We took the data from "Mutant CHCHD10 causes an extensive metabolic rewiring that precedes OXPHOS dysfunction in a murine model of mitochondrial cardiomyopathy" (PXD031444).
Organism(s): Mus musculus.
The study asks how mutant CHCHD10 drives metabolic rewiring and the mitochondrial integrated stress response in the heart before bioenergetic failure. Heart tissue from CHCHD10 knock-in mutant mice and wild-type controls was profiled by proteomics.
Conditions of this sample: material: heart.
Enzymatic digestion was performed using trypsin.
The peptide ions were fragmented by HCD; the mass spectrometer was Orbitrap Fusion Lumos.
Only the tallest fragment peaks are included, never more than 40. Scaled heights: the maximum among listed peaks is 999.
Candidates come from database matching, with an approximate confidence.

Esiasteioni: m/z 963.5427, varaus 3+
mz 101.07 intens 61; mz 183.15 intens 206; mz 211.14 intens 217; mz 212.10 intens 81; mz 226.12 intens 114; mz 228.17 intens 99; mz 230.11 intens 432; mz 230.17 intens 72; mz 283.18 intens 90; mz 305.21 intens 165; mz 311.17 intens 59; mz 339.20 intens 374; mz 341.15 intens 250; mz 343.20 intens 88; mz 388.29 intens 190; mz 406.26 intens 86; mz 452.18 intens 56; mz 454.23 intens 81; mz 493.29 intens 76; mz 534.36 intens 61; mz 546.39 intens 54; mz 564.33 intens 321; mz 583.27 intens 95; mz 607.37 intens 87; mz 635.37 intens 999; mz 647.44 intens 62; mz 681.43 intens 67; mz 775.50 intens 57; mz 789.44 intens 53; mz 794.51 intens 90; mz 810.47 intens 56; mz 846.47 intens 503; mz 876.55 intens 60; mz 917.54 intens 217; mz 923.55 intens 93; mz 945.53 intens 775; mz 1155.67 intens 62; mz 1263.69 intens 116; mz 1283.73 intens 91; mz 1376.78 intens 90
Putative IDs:
- (+304.21)-TSAAPGGVPLQPQDLEFTK(+304.21)LPN (firm)
Modifications: a TMTpro tag on the N-terminus and a TMTpro tag on K19
Elemental formula: C118[13C]14H212N28[15N]4O39
Theoretical neutral mass: 2887.5941 Da
Precursor error: +4.2 ppm
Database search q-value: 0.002
Protein: Cytochrome b-c1 complex subunit 2, mitochondrial (Uqcrc2, Q9DB77)
Peptide ends: one end was not made by the enzyme
Residues the ladder does not order: P5-G6, P9-L10, P12-F17, P21-N22
Annotated peaks:
imm. Q: 101.07
int. PL-CO: 183.15
int. PL: 211.14
y2-H2O: 212.10
int. QP: 226.12
y2: 230.11
cleaved tag: 305.21
int. PGGV: 311.17
int. PLQ: 339.20
int. PQD: 341.15
y3: 343.20
b1: 406.26
int. PQDL: 454.23
b2: 493.29
int. TK(+304.21): 534.36
int. K(+304.21)L: 546.39
b3: 564.33
int. PQDLE: 583.27
a4: 607.37
b4: 635.37
int. TK(+304.21)L: 647.44
int. FTK(+304.21): 681.43
y4: 775.50
b6: 789.44
int. FTK(+304.21)L: 794.51
int. EFTK(+304.21): 810.47
b7: 846.47
y5: 876.55
a8: 917.54
b8: 945.53
b10: 1155.67
b11: 1283.73